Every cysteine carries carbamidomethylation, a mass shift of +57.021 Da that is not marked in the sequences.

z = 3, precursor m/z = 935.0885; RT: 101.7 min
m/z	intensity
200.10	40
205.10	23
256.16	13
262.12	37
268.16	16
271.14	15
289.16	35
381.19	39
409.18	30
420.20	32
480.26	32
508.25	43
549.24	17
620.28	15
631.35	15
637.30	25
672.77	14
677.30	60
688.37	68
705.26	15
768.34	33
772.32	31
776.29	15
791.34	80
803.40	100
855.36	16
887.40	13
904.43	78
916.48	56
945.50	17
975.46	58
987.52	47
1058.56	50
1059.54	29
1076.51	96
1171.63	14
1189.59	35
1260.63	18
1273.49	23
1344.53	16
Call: GFGFVEMSSDSEAQAAITALNGAEMGGR
Chance of being right: 0.99
PTMs: none
Molecular formula: C117H183N33O43S2
Calculated mass: 2802.2589 Da
Precursor mass error: -5.4 ppm
Share of listed intensity explained: 65%
Cleavages seen: 20 of 27
From protein: Putative RNA-binding protein RbpF (rbpF, A0A0K2GHG7)
Protein positions: 45-72
Residues the ladder does not order: G1-F2, S9-E12, Q14-A15, G26-R28
Ions assigned:
200.10	40	int(AQ)
205.10	23	b2
256.16	13	int(AAI)
262.12	37	b3
268.16	16	unassigned
271.14	15	int(AQA)
289.16	35	y3
381.19	39	a4
409.18	30	b4
420.20	32	y4
480.26	32	a5
508.25	43	b5
549.24	17	y5
620.28	15	y6
631.35	15	unassigned
637.30	25	b6
672.77	14	unassigned
677.30	60	y7
688.37	68	unassigned
705.26	15	unassigned
768.34	33	b7
772.32	31	unassigned
776.29	15	unassigned
791.34	80	y8
803.40	100	unassigned
855.36	16	b8
887.40	13	y9-NH3
904.43	78	y9
916.48	56	unassigned
945.50	17	unassigned
975.46	58	y10
987.52	47	unassigned
1058.56	50	unassigned
1059.54	29	unassigned
1076.51	96	y11
1171.63	14	unassigned
1189.59	35	y12
1260.63	18	y13
1273.49	23	b12
1344.53	16	b13

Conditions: Sample from Nitrospira moscoviensis. Sample details: run type: fraction series; strain: M-1; genome: NZ_CP011801.1; material: cells; medium: NOB mineral salts medium with nitrite; setting: membrane bioreactor, steady state; extract: soluble protein fraction, high pH reversed-phase fractionated; fraction: high pH fraction 7. The proteins had been digested by trypsin. Data were collected on Q Exactive.